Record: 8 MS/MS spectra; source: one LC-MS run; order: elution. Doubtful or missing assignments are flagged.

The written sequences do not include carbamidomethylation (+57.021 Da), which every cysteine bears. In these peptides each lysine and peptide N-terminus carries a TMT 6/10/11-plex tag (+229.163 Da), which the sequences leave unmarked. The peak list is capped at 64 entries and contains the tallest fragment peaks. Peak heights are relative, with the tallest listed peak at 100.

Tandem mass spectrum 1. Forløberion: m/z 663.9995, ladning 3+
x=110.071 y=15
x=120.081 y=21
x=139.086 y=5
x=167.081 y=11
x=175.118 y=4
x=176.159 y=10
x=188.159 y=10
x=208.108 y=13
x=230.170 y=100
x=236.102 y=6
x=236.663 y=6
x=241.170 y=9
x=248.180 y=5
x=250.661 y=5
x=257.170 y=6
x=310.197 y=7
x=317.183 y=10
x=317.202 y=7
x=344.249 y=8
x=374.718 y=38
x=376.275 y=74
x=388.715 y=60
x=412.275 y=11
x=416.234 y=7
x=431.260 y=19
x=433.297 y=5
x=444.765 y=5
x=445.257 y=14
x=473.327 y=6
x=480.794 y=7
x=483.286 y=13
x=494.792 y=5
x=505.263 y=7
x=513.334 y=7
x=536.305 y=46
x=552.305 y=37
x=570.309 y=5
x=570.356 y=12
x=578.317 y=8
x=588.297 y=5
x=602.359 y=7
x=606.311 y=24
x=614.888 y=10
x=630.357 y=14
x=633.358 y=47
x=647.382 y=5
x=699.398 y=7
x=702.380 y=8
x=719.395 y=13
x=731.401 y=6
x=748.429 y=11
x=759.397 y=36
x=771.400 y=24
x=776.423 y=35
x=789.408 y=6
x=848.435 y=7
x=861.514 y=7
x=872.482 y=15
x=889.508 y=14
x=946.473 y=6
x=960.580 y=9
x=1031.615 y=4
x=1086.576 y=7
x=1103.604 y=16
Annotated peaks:
376.28	y1
536.31	y2
633.36	y3
317.18	y3(2+)
250.66	b2(2+)
647.38	b3
776.42	b4
388.72	b4(2+)
889.51	b5
445.26	b5(2+)
494.79	b6(2+)
1103.60	b7
552.31	b7(2+)
702.38	y4-H3PO4
789.41	y5-H3PO4
483.29	b2-NH3
630.36	b3-NH3
759.40	b4-NH3
872.48	b5-NH3
1086.58	b7-NH3
748.43	a4
861.51	a5
120.08	immonium F
230.17	intact tag
Proposed peptides:
* RNFELVDSS[+79.9663]PCK 90%
* RNFELVDS[+79.9663]SPCK 10%
The site of the modification is ambiguous.
Precursor mass error: -1.5 ppm
Matched intensity: 61%
Precursor neutral mass: 1988.977 Da
Order taken from the database: R1-N2, S8-S9

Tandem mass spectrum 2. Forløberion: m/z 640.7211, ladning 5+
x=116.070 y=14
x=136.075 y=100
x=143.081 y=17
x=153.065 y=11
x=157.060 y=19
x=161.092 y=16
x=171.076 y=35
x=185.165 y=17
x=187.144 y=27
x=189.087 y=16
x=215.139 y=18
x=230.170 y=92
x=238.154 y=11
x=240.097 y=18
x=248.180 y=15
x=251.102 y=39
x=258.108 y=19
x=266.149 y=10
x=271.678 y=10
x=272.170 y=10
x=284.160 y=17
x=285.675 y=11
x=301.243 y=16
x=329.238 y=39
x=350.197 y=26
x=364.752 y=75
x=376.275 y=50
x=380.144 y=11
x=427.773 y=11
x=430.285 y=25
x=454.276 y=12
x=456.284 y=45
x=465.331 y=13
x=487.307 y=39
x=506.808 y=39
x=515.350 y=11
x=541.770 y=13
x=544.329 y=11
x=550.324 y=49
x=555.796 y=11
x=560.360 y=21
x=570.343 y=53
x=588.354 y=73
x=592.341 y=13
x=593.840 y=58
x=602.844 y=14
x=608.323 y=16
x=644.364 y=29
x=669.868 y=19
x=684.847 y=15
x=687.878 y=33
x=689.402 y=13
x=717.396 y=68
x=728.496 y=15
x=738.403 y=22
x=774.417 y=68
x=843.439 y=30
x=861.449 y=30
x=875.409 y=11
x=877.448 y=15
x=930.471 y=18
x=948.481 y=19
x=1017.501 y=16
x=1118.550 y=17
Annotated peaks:
376.28	y1
728.50	y4
364.75	y4(2+)
555.80	y8(2+)
329.24	b1
430.29	b2
487.31	b3
588.35	b4
717.40	b5
774.42	b6
861.45	b7
948.48	b8
515.35	y2-NH3
427.77	y6-H3PO4(2+)
456.28	y7-H3PO4(2+)
506.81	y8-H3PO4(2+)
550.32	y9-H3PO4(2+)
593.84	y10-H3PO4(2+)
644.36	y11-H3PO4(2+)
687.88	y12-H3PO4(2+)
738.40	y13-H3PO4(2+)
877.45	y15-H3PO4(2+)
570.34	b4-H2O
843.44	b7-H2O
930.47	b8-H2O
1017.50	b9-H2O
1118.55	b10-H2O
301.24	a1
560.36	a4
689.40	a5
161.09	ST-CO internal
171.08	ST-H2O internal
187.14	TL-CO internal
189.09	ST internal
215.14	TL internal
380.14	DYT internal
136.08	immonium Y
230.17	intact tag
Proposed peptides:
* VTGTEGSSSTLVDYTSTSSTGGS[+79.9663]PVRK 98%
Precursor mass error: -0.2 ppm
Matched intensity: 77%
Precursor neutral mass: 3198.569 Da
Order taken from the database: S9-S19, T20-S23, P24-R26

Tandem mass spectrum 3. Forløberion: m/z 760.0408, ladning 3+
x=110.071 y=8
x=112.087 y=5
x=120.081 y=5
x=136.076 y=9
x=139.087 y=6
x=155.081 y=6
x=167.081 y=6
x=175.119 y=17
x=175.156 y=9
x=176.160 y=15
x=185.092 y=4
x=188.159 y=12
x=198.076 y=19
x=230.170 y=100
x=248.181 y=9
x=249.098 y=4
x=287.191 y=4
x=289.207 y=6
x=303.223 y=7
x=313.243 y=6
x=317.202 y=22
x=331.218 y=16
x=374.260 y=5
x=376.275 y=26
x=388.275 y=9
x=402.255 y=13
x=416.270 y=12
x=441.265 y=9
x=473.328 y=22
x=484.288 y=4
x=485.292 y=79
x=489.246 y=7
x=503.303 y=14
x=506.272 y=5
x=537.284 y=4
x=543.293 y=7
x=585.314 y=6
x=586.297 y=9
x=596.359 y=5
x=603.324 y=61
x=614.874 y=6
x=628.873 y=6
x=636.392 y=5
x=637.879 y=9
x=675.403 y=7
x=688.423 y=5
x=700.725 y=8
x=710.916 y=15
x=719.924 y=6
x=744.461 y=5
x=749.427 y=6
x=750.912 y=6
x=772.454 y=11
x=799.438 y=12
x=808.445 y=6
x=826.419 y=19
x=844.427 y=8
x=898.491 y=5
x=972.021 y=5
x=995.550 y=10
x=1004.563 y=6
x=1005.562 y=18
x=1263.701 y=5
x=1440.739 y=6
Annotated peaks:
175.12	y1
506.27	y4
603.32	y5
331.22	b1
402.26	b2
489.25	y4-NH3
585.31	y5-H2O
586.30	y5-NH3
826.42	y8-H3PO4
750.91	y12-H3PO4(2+)
799.44	y13-H3PO4(2+)
485.29	b3-H3PO4
628.87	b8-H3PO4(2+)
303.22	a1
374.26	a2
675.40	PGYK internal
772.45	PPGYK internal
112.09	immonium R-NH3
120.08	immonium F
136.08	immonium Y
230.17	intact tag
Proposed peptides:
* TAT[+79.9663]PPGYKPGS[+79.9663]PPSFR 95%
* TATPPGY[+79.9663]KPGS[+79.9663]PPSFR 5%
The site of the modification is ambiguous.
Precursor mass error: +0.2 ppm
Matched intensity: 51%
Precursor neutral mass: 2277.101 Da
Order taken from the database: T3-S11, P13-F15

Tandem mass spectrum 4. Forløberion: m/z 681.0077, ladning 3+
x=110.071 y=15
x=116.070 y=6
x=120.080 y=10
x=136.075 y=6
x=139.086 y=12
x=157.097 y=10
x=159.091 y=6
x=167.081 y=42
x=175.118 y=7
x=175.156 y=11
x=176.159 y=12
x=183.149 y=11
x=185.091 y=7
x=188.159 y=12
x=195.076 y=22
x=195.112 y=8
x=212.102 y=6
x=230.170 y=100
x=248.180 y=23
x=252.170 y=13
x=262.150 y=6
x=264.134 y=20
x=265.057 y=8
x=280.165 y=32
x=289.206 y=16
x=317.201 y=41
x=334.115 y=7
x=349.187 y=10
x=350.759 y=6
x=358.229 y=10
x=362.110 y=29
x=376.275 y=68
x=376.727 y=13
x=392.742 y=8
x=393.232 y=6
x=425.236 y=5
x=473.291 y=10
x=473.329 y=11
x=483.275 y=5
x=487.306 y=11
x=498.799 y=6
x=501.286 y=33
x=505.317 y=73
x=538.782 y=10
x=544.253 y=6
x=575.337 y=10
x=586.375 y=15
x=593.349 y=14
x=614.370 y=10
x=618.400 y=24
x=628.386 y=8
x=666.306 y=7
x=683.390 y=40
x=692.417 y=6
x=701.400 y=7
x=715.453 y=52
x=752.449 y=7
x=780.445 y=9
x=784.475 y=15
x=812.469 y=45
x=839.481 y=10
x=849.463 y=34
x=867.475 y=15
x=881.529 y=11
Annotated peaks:
376.28	y1
505.32	y2
618.40	y3
715.45	y4
358.23	y4(2+)
538.78	y7(2+)
317.20	b1
501.29	b3
614.37	b4
701.40	b5
487.31	y2-H2O
784.48	y5-H3PO4
392.74	y5-H3PO4(2+)
881.53	y6-H3PO4
483.28	b3-H2O
683.39	b5-H2O
780.45	b6-H2O
867.48	b7-H3PO4
289.21	a1
473.29	a3
586.38	a4
157.10	PS-CO internal
167.08	PS-H2O internal
185.09	PS internal
195.11	PP internal
265.06	PS[+79.9663] internal
362.11	PS[+79.9663]P internal
230.17	intact tag
Proposed peptides:
* SPSLSPS[+79.9663]PPS[+79.9663]PLEK 60%
* SPSLS[+79.9663]PSPPS[+79.9663]PLEK 40%
The site of the modification is ambiguous.
Precursor neutral mass: 2040.001 Da

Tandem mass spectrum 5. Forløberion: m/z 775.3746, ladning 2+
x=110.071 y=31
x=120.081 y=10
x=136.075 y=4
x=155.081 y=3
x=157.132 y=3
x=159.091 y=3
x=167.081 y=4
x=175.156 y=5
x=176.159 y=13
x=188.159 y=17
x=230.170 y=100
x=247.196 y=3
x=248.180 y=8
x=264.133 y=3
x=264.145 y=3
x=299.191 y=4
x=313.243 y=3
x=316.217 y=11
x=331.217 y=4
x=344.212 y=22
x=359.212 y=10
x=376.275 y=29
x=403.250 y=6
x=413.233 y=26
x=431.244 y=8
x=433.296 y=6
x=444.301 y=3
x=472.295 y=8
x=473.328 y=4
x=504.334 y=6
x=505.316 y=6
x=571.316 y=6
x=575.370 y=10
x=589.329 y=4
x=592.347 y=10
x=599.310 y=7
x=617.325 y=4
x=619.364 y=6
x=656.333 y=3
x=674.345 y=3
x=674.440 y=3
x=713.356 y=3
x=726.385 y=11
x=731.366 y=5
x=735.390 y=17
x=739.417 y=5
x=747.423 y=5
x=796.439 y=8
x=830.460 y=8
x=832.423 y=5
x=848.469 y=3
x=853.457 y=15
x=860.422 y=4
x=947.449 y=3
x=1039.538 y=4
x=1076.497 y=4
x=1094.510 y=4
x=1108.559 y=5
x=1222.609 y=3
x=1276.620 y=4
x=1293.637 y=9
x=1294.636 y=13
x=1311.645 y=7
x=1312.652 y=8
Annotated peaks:
376.28	y1
505.32	y2
592.35	y3
739.42	y4
796.44	y5
853.46	y6
1039.54	y7
344.21	b1
1108.56	y8-H3PO4
413.23	b2-H3PO4
599.31	b3-H3PO4
656.33	b4-H3PO4
713.36	b5-H3PO4
860.42	b6-H3PO4
947.45	b7-H3PO4
1076.50	b8-H3PO4
316.22	a1
726.39	precursor-H3PO4(2+)
120.08	immonium F
159.09	immonium W
230.17	intact tag
Proposed peptides:
* NS[+79.9663]WGGFSEK 99%
Precursor mass error: -2.1 ppm
Matched intensity: 50%
Precursor neutral mass: 1548.735 Da
Order taken from the database: none

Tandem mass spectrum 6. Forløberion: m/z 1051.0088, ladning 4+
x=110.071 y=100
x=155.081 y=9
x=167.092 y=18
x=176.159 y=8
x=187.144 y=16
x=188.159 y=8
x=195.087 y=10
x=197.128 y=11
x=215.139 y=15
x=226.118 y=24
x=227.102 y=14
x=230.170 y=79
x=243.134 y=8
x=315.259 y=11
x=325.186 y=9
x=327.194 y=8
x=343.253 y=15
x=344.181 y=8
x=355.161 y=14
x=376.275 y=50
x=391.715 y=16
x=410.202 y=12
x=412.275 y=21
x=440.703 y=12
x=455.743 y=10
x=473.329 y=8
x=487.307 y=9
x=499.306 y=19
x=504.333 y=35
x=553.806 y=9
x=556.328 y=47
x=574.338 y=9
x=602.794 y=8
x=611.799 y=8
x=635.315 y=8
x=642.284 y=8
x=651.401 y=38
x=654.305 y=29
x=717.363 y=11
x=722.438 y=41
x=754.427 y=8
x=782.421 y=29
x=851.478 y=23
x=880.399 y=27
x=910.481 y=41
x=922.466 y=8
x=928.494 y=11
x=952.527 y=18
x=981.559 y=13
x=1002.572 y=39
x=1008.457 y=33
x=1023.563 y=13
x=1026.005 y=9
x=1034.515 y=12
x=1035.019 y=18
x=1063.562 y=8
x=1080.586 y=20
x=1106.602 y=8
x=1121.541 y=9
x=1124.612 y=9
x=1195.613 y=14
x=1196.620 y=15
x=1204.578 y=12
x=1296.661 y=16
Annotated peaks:
376.28	y1
504.33	y2
651.40	y3
722.44	y4
851.48	y5
952.53	y6
1080.59	y7
1195.61	y8
1296.66	y9
717.36	y10(2+)
1034.52	y17(2+)
343.25	b1
654.31	b4
880.40	b6
1008.46	b7
1121.54	b8
487.31	y2-NH3
1063.56	y7-NH3
1026.01	y17-NH3(2+)
412.28	b2-H3PO4
499.31	b3-H3PO4
556.33	b4-H3PO4
782.42	b6-H3PO4
910.48	b7-H3PO4
1023.56	b8-H3PO4
1124.61	b9-H3PO4
1204.58	b9-H2O
315.26	a1
155.08	GP internal
167.09	GH-CO internal
187.14	IT-CO internal
195.09	GH internal
197.13	IT-H2O internal
215.14	IT internal
226.12	PQ internal
227.10	PE internal
243.13	LE internal
344.18	TLE internal
355.16	PEQ internal
410.20	PSPQ internal
110.07	immonium H
230.17	intact tag
1035.02	y17(2+) M+1
1196.62	y8 M+1
Proposed peptides:
* LS[+79.9663]SGPEQITLEASSTEGHPGAPSPQHTDQTEAFQK 85%
* LSS[+79.9663]GPEQITLEASSTEGHPGAPSPQHTDQTEAFQK 15%
The site of the modification is ambiguous.
Precursor mass error: +0.2 ppm
Matched intensity: 82%
Precursor neutral mass: 4200.006 Da
Order taken from the database: S2-G4, P5-E6, T9-H18, P19-Q25

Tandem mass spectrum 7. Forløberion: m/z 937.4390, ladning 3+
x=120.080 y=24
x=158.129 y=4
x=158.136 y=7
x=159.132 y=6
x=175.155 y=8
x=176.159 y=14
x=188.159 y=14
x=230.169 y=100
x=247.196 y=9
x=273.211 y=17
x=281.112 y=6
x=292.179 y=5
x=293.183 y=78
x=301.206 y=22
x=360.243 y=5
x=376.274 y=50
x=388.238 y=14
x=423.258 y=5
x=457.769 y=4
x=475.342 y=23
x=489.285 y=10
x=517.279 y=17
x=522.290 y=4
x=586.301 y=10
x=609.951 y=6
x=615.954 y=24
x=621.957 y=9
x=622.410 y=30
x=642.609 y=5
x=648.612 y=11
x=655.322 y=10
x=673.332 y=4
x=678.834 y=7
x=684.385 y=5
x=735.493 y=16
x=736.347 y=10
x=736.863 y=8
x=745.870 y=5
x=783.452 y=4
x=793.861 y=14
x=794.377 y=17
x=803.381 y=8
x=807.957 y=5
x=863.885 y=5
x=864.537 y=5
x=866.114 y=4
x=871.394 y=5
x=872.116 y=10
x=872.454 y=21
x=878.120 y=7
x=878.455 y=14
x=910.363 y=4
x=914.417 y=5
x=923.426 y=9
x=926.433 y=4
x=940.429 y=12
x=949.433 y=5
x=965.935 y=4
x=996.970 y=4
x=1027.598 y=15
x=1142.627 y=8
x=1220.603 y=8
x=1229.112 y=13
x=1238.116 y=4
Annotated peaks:
376.27	y1
475.34	y2
622.41	y3
735.49	y4
864.54	y5
1027.60	y6
1142.63	y7
807.96	y9(2+)
301.21	b1
388.24	b2
517.28	b3
586.30	b4-H3PO4
673.33	b5-H3PO4
273.21	a1
360.24	a2
489.29	a3
120.08	immonium F
230.17	intact tag
Proposed peptides:
* ASES[+79.9663]SS[+79.9663]EEKDDYEIFVK 45%
* ASESS[+79.9663]S[+79.9663]EEKDDYEIFVK 30%
* ASES[+79.9663]S[+79.9663]SEEKDDYEIFVK 20%
The site of the modification is ambiguous.
Precursor neutral mass: 2809.295 Da

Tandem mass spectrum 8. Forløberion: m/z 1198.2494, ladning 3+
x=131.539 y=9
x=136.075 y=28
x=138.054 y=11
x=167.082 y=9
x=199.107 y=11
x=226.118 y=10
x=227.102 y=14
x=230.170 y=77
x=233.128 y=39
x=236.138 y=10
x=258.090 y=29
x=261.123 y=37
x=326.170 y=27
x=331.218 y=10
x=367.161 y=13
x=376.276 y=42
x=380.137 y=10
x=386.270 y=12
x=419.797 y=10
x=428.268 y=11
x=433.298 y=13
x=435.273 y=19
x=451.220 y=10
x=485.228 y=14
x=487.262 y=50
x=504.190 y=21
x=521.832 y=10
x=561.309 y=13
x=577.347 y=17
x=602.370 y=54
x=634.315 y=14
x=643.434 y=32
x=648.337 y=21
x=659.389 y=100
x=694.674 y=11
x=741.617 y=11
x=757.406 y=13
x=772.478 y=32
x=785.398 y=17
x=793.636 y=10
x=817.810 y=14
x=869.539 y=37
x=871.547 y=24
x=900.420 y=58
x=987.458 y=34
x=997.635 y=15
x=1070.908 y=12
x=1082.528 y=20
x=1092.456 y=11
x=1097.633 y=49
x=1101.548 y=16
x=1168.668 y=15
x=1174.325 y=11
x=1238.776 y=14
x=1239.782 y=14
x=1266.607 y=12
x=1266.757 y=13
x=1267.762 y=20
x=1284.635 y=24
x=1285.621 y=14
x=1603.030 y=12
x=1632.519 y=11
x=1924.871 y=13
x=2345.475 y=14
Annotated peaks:
376.28	y1
602.37	y3
659.39	y4
772.48	y5
871.55	y6
1097.63	y8
1168.67	y9
1267.76	y10
561.31	b3
648.34	b4
785.40	b5
485.23	b7-NH3(2+)
1082.53	b8-NH3
1284.64	b10-NH3
331.22	a1
757.41	a5
326.17	PEV internal
136.08	immonium Y
230.17	intact tag
Proposed peptides:
* ETTSHNSLTTPCY[+79.9663]TPYYVAPEVLGPEK 25%
* ETTSHNSLTTPCYTPY[+79.9663]YVAPEVLGPEK 15%
* ETTSHNSLTT[+79.9663]PCYTPYYVAPEVLGPEK 15%
* ETTSHNSLTTPCYTPYY[+79.9663]VAPEVLGPEK 10%
The site of the modification is ambiguous.
Precursor neutral mass: 3591.726 Da

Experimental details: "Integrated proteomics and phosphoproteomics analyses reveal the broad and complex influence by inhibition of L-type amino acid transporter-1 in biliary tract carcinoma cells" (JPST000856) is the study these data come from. Sample: Homo sapiens. Sample details: strain: KKU-100; material: biliary tract cancer cells; extract: IMAC phosphopeptide enrichment. Digestion of the proteins employed trypsin. Tandem mass spectra were obtained on Q Exactive.